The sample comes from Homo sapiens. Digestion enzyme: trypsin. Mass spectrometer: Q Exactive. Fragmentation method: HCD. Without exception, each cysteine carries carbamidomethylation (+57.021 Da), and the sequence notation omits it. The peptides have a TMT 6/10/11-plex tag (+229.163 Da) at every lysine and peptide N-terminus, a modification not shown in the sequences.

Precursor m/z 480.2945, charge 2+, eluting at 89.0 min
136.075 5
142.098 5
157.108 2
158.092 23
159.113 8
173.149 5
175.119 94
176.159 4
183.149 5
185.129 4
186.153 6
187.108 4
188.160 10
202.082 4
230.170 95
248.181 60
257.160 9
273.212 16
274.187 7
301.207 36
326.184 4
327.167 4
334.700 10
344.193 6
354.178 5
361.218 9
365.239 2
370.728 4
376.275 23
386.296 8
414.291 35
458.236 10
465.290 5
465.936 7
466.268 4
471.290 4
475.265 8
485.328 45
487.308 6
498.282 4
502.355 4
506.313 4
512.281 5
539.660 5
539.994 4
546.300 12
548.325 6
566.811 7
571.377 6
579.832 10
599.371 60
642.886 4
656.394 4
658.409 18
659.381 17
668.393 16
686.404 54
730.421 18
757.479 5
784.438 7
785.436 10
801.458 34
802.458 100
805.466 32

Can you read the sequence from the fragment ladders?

The precursor ion (m/z 480.2945, charge 2+) has a neutral mass of 958.574 Da.

Series: y; read from: C-terminus; start: water plus a proton (19.018):
y1 175.119: +156.101 = R
y2 274.187: +99.068 = V
y3 361.218: +87.031 = S
y4 475.265: +114.047 = N
y5 546.300: +71.035 = A
y6 659.381: +113.081 = L/I
Between the last y ion and the whole peptide (MH+): 300.20 = A with the terminal +229.16

b series read N-terminus first; origin at a proton (1.007):
b1 301.207: +300.200 = A with the terminal +229.16
b2 414.291: +113.084 = L/I
b3 485.328: +71.037 = A
b4 599.371: +114.043 = N
b5 686.404: +87.033 = S
Going from the last b ion to the whole peptide (MH+ minus water): 255.17 = a gap that may be R + V (this step gives no order)

The matched peptide is ALANSVR, calculated mass 958.576 Da. The steps do not tell L from I, so the letters chosen there are not shown by the ladders.

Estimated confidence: 0.99
Marked peaks: tag ion 230.170, y1 175.119, b4 599.371, b5 686.404, b3 485.328, b1 301.207, b2 414.291, y1-NH3 158.092, a5 658.409, y6 659.381, b5-H2O 668.393, a1 273.212, y5 546.300, y4-NH3 458.236, y2-NH3 257.160, y3 361.218, a2 386.296, int SV-CO 159.113, y4 475.265, y2 274.187, a4 571.377, y3-NH3 344.193, int SV 187.108, precursor-H2O 2+ 471.290, int NS 202.082, int LA 185.129, y1-H2O 157.108